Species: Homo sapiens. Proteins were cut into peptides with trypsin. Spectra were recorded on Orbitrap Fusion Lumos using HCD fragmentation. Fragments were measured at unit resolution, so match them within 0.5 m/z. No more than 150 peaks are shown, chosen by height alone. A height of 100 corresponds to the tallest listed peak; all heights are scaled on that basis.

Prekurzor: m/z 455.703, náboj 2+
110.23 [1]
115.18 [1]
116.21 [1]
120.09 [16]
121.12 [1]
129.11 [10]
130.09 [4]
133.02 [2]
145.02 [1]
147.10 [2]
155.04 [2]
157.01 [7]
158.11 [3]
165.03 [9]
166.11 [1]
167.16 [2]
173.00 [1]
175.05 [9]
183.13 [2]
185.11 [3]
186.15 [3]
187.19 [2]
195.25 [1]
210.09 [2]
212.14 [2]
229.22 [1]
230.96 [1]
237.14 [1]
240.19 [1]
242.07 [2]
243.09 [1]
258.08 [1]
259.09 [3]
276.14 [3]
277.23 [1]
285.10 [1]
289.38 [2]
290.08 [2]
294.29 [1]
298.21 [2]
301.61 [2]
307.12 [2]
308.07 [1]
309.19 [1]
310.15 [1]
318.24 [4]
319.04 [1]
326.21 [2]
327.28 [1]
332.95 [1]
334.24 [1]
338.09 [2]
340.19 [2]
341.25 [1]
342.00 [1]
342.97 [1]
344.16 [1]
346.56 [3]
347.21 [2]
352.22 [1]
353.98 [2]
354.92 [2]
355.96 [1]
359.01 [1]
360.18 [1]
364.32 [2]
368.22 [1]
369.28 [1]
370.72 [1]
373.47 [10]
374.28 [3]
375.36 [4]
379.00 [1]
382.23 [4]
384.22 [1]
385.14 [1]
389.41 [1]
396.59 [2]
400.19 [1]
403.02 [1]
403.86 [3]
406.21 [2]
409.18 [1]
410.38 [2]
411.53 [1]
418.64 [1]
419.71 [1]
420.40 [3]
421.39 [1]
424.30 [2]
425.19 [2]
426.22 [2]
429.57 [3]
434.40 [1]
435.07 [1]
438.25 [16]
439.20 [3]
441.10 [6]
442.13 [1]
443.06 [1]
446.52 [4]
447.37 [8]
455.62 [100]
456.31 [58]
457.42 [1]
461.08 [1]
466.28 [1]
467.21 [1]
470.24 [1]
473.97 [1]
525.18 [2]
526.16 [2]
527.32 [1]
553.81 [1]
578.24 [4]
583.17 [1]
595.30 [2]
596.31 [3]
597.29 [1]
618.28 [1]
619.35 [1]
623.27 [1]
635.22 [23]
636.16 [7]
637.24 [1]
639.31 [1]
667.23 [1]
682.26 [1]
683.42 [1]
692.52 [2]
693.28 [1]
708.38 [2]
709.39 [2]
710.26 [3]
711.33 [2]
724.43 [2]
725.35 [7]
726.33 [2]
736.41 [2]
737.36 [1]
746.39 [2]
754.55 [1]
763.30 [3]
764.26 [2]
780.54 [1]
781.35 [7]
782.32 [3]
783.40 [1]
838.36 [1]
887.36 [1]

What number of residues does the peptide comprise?
7 amino acid residues.

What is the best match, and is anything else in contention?
FQGHCYR
Assignment confidence: confident, 99%

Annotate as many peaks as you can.
175.05 → y1
338.09 → y2
441.10 → y3
578.24 → y4
635.22 → y5
318.24 → y5^2+
763.30 → y6
382.23 → y6^2+
276.14 → b2
470.24 → b4
736.41 → b6
157.01 → y1-H2O
258.08 → b2-H2O
259.09 → b2-NH3
446.52 → prec-H2O^2+
442.13 → y3 isotope
636.16 → y5 isotope
737.36 → b6 isotope
764.26 → y6 isotope

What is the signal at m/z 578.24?
The ion at m/z 578.24 is y4, corresponding to the last 4 residues (HCYR), charge 1+.

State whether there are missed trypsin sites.
No, none.

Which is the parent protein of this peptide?
Neurocan core protein (NCAN, O14594), residues 1095 to 1101; number of other genes with the same peptide: 1.

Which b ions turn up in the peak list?
b2, b4 and b6.